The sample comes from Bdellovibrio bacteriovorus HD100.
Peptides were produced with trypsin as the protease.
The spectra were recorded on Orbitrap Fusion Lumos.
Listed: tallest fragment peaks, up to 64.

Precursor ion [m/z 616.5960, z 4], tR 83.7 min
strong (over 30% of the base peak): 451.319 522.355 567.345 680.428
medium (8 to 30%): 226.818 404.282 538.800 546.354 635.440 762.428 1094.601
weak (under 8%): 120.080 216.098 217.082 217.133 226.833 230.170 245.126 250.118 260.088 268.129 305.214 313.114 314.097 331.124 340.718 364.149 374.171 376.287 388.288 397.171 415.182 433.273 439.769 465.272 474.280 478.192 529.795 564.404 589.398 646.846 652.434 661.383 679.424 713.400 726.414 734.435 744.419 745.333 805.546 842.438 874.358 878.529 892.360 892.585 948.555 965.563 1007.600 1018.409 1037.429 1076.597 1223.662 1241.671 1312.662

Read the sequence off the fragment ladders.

The uncharged mass of the precursor at m/z 616.5960 (4+) is 2462.355 Da.

Starting from water plus a proton (19.018), the y series reads from the C-terminus:
y1 451.319: +432.301 = K(+304.21)
y2 522.355: +71.036 = A
y3 635.440: +113.085 = L/I
y5 805.546: +170.106 = a gap that could be A + V, or G + L/I
y6 892.585: +87.039 = S
y7 1007.600: +115.015 = D
Delta mass, final y ion to intact peptide (MH+): 1455.76 = a stretch of undetermined residues

Series: b; read from: N-terminus; start: a proton (1.007):
b1 404.282: +403.275 = V with the terminal +304.21
b2 567.345: +163.063 = Y
b3 680.428: +113.083 = L/I
b5 878.529: +198.101 = a gap that could be P + T
b6 965.563: +87.034 = S
b7 1094.601: +129.038 = E
b8 1241.671: +147.070 = F

Given the precursor mass, the b ion at 1241.671 and the y ion at 1007.600 break bonds that are 215.10 apart: a gap that could be N + T, or Q + S

What the steps support is (+304.21)-VYL<198.101>SEF<215.10>DS<170.106>LAK(+304.21); they leave the rest open. Any L could be I.

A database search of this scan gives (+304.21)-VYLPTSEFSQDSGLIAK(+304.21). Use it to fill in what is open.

198.101 Da is PT, whose residues add up to 198.100.
215.10 Da is SQ, whose residues add up to 215.091.
170.106 Da is GL, whose residues add up to 170.106.
Its calculated mass is 2462.355 Da, and the precursor gives 2462.355.

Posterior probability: 0.99
Assigned peaks:
| m/z | ion |
|---|---|
| 120.080 | Imm-F |
| 216.098 | int. SQ |
| 217.082 | int. SE |
| 260.088 | int. DSG |
| 305.214 | whole tag |
| 313.114 | int. SQD-18 |
| 331.124 | int. SQD |
| 364.149 | int. SEF |
| 376.287 | a_1 |
| 404.282 | b_1 |
| 415.182 | int. PTSE |
| 451.319 | y_1 |
| 478.192 | int. FSQD |
| 522.355 | y_2 |
| 567.345 | b_2 |
| 635.440 | y_3 |
| 652.434 | a_3 |
| 680.428 | b_3 |
| 805.546 | y_5 |
| 878.529 | b_5 |
| 892.585 | y_6 |
| 965.563 | b_6 |
| 1007.600 | y_7 |
| 1076.597 | b_7-18 |
| 1094.601 | b_7 |
| 1223.662 | b_8-18 |
| 1241.671 | b_8 |